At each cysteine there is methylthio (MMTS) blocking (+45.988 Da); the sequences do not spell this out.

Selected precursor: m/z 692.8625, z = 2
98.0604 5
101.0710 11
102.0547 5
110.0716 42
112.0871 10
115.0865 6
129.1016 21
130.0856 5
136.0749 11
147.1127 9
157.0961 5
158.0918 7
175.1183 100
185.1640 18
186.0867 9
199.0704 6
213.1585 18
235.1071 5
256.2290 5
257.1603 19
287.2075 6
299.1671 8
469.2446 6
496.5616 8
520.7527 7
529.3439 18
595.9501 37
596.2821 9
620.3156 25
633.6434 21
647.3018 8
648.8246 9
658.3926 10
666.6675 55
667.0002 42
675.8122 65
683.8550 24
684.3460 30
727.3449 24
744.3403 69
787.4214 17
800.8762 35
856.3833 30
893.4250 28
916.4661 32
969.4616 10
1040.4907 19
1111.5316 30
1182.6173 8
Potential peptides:
* AGPSREEELAAVR [high]
Intensity explained: 44% | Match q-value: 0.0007 | Source protein: Multiple myeloma tumor-associated protein 2 (MMTAG2, Q9BU76) | Organism: Homo sapiens
Identified fragments: 175.1183 -> y1, 529.3439 -> y5, 658.3926 -> y6, 787.4214 -> y7, 916.4661 -> y8, 469.2446 -> b5, 727.3449 -> b7, 856.3833 -> b8, 969.4616 -> b9, 1040.4907 -> b10, 520.7527 -> b10 2+, 1111.5316 -> b11, 158.0918 -> y1-NH3, 257.1603 -> y2-NH3, 620.3156 -> y11-NH3 2+, 648.8246 -> y12-NH3 2+, 101.0710 -> a2, 683.8550 -> parent-H2O 2+, 684.3460 -> parent-NH3 2+, 102.0547 -> imm(E), 112.0871 -> imm(R-NH3)

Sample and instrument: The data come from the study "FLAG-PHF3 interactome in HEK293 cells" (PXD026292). The sample analysed here came from Homo sapiens. The sample: strain: HEK293T; material: cells (anti-FLAG immunoprecipitate); treatment: empty vector control; time: 48 h after transfection; extract: glycine eluate, trypsin digest. Digestion of the proteins employed trypsin. Data were collected with HCD fragmentation on Q Exactive.